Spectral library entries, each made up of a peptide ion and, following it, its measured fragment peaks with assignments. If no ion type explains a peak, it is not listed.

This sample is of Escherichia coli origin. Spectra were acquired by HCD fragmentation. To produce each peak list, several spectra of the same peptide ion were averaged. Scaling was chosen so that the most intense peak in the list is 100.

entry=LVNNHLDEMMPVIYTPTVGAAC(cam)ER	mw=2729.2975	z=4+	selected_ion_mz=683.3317
m/z       I(rel)    Annotation
-----------------------------
136.076   47.7      Imm-Y
169.133   38.0      int(PV-CO)
173.128   6.8       int(TV-CO)
175.119   24.6      y1
185.165   19.0      a2
197.129   49.8      int(PV)
201.125   6.2       int(TV)
213.160   8.8       b2
228.135   7.9       int(VGA)
249.159   7.8       int(IY-CO)
258.147   5.5       int(TVG)
265.118   7.1       int(YT)
277.155   8.2       int(IY)
280.165   8.3       int(PTV-H2O)
287.137   4.9       y2-NH3
298.176   5.1       int(PTV)
310.213   25.5      int(PVI)
447.168   5.9       y3-NH3
464.195   13.5      y3
473.278   6.4       int(PVIY)
480.733   11.0      y9^2
535.231   24.7      y4
578.310   9.4       b5
606.269   22.1      y5
647.799   5.0       b11^2
663.288   100.0     y6
691.389   8.3       b6
762.356   31.8      y7
806.417   8.4       b7
863.404   16.7      y8
935.458   23.8      b8
942.442   15.9      y9-H2O
960.457   60.8      y9
1038.490  6.9       a9
1049.480  7.7       b9-NH3
1061.499  7.9       y10
1066.496  36.6      b9
1068.494  9.7       y19-NH3^2
1180.522  7.6       b10-NH3
1197.537  30.3      b10
1206.558  5.0       y11-H2O
1224.573  6.2       y11
1393.662  5.7       b12
1394.663  8.8       b12+i
Conf.: 0.99

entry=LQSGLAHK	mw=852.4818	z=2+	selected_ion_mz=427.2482
m/z       I(rel)    Annotation
-----------------------------
110.070   37.9      Imm-H
129.100   23.8      y1-H2O
130.085   19.0      y1-NH3
147.111   24.9      y1
214.154   3.9       a2
225.121   22.0      b2-NH3
240.132   4.3       int(SGL-H2O)
242.147   29.4      b2
258.141   9.9       int(SGL)
263.159   3.8       y5^2
266.158   14.2      y2-H2O
284.169   29.9      y2
329.180   8.0       b3
355.205   14.7      y3
361.697   10.9      y7-H2O^2
362.192   20.4      y7-NH3^2
370.703   4.2       y7^2
418.239   5.8       prec-H2O^2
468.292   4.8       y4
525.308   10.6      y5
594.325   12.7      y6-H2O
612.340   100.0     y6
722.390   5.5       y7-H2O
723.371   33.0      y7-NH3
740.392   11.7      y7
Conf.: 0.99

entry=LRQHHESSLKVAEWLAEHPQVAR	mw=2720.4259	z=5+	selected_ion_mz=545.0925
m/z       I(rel)    Annotation
-----------------------------
201.087   9.6       int(AE)
201.123   22.4      int(SL)
226.119   8.6       int(PQ)
246.156   11.1      y2
277.158   10.8      y5-NH3^2
285.672   61.5      y5^2
316.127   5.2       int(EW)
336.688   13.9      b5^2
338.146   7.9       int(AEH)
345.226   16.9      y3
354.202   14.3      y6^2
387.166   7.4       int(AEW)
401.210   24.3      b6^2
429.208   5.7       int(EWL)
439.248   9.5       b11^3
444.726   8.9       b7^2
454.241   31.6      y8^2
462.925   6.4       b12^3
479.237   23.5      b8-H2O^2
488.237   16.5      b8^2
507.316   11.6      a4
510.783   39.2      y9^2
535.311   54.4      b4
535.782   22.2      b9-H2O^2
536.306   12.1      b4+i
541.691   5.6       prec-NH3^5
570.337   100.0     y5
595.311   6.9       y10-NH3^2
603.823   32.7      y10^2
608.832   24.8      b10^2
641.016   6.9       y17^3
644.367   8.7       a5
649.360   12.4      b11-H2O^2
668.343   16.5      y11^2
672.368   12.0      b5
684.029   6.8       y18^3
693.889   6.0       b12^2
703.863   30.2      y12^2
707.396   27.7      y6
753.396   8.8       y13^2
758.400   8.5       b13^2
801.405   6.6       b6
836.436   17.5      y7
851.441   5.7       b14^2
907.476   32.0      y8
943.515   8.2       b16^2
1008.026  9.6       b17^2
1020.560  10.6      y9
1088.561  10.2      b9
Conf.: 0.99